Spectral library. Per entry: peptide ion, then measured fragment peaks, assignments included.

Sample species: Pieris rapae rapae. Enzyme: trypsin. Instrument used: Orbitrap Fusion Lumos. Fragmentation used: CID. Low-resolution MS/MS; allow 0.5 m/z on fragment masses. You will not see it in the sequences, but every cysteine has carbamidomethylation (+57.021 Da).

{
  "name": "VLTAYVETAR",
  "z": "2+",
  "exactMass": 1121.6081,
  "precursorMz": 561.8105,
  "x": [213.1,230.0,242.1,314.1,347.2,367.1,392.8,412.2,447.1,448.1,455.7,476.2,487.4,492.5,500.2,502.2,503.9,505.3,508.0,509.0,509.7,513.1,514.1,515.9,517.2,520.6,526.2,527.1,528.0,528.9,530.0,531.1,536.5,537.6,540.6,541.4,542.3,543.1,543.9,544.9,547.0,548.2,549.1,550.0,551.3,552.6,553.2,555.1,572.3,575.2,647.3,657.4,710.7,729.2,729.9,738.3,739.4,809.3,859.3,877.3,887.2,892.2,910.3,911.4],
  "rel": [4.74,3.17,3.33,2.99,4.84,6.76,3.11,4.00,3.16,5.11,9.62,6.23,2.99,3.40,4.61,4.83,4.02,7.58,4.65,5.32,4.57,12.70,4.46,6.27,4.71,5.35,18.65,19.24,4.44,4.17,11.99,7.04,3.32,3.58,4.08,3.92,3.47,18.57,43.58,13.57,4.14,10.27,5.56,8.70,7.29,100.00,58.69,11.49,3.72,13.43,3.13,4.63,3.68,3.55,3.22,11.73,7.91,5.72,4.71,3.00,3.38,3.84,22.57,10.56],
  "ann": ["b2","","","b3","y3","","","","","","y8²⁺","y4","","","","","","","","","","","","","","","","","","","","","","","","","","","","","","b5","","","","parent-H2O²⁺","","","","y5","b6","","","","","y6","","y7","b8-H2O","","","","y8","y8 iso1"]
}
P(correct): 99%

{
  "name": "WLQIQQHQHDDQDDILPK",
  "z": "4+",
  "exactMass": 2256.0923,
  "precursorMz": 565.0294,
  "x": [170.0,226.0,244.1,255.1,260.2,272.0,300.0,357.2,411.1,433.2,470.3,471.3,471.9,477.2,478.8,482.8,487.5,488.9,505.1,514.3,516.8,519.8,521.4,525.2,527.2,530.0,530.9,538.5,539.9,544.7,547.0,548.0,552.9,554.0,555.9,556.8,557.7,559.1,574.2,585.2,591.2,610.8,611.7,647.7,648.6,651.6,653.6,657.2,691.0,691.8,695.5,709.0,710.0,716.6,717.5,733.9,745.3,795.3,885.7,894.6,942.3,943.4,950.9,951.7],
  "rel": [5.65,4.36,7.65,10.46,6.70,11.99,9.19,5.33,5.85,4.28,12.03,4.63,10.04,4.52,9.17,3.93,3.96,3.69,9.32,12.30,5.84,5.58,11.43,6.14,4.21,11.16,5.29,5.22,3.56,5.84,18.31,14.10,10.81,8.58,27.69,29.88,3.53,4.61,4.21,9.31,20.86,20.98,3.66,70.21,11.14,4.64,100.00,4.42,65.28,21.53,4.93,10.13,11.51,10.83,18.98,5.10,4.74,3.56,5.30,8.10,5.56,7.15,5.86,3.77],
  "ann": ["","","y2","","","","b2","y3","","","y4","y4 iso1","","","","","","","","","","","","","","y9²⁺","","","","","","","","","","","","","","y5","","y15³⁺","","y16-H2O³⁺ or y16-NH3³⁺","","","y16³⁺","","y17³⁺","","","","","","","","","","","b14²⁺","","y8","b15²⁺",""]
}
P(correct): 99%

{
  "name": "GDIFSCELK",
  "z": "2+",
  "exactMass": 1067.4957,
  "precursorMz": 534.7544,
  "x": [221.1,260.1,286.0,371.1,405.1,415.1,420.3,433.1,439.8,447.9,448.7,458.0,472.9,473.9,475.2,477.4,482.7,485.0,485.9,487.0,488.0,489.0,491.1,497.2,498.3,499.9,500.9,502.4,503.2,504.6,505.5,507.7,508.4,513.3,514.0,514.9,516.2,517.1,518.1,519.3,520.2,521.0,522.2,523.2,524.2,525.5,526.2,528.1,549.3,631.3,636.3,637.1,671.3,680.1,681.1,685.1,694.1,695.0,710.1,750.8,783.2,784.2,922.3,923.3],
  "rel": [9.75,9.08,32.54,9.12,17.88,8.55,8.60,26.59,12.99,16.39,63.43,8.75,10.43,15.84,8.83,14.75,8.78,11.54,11.47,15.67,8.77,11.29,10.64,11.34,12.12,19.23,15.50,13.01,13.15,19.10,10.42,14.39,15.22,17.71,12.81,17.96,41.99,100.00,22.78,15.93,15.03,8.25,14.71,24.24,22.56,72.95,56.01,15.16,12.28,8.51,69.63,20.13,9.66,24.55,21.91,8.78,11.63,24.74,9.87,8.81,98.49,29.39,17.44,9.34],
  "ann": ["","y2","b3","","","","","b4","","","y7²⁺","","","","","","","","","","","","","","","","","","","","","","","","","","","","","","","","","","","parent-H2O²⁺","","","y4","","y5","y5 iso1","","b6","","","","","","","y6","y6 iso1","b8","b8 iso1"]
}
P(correct): 99%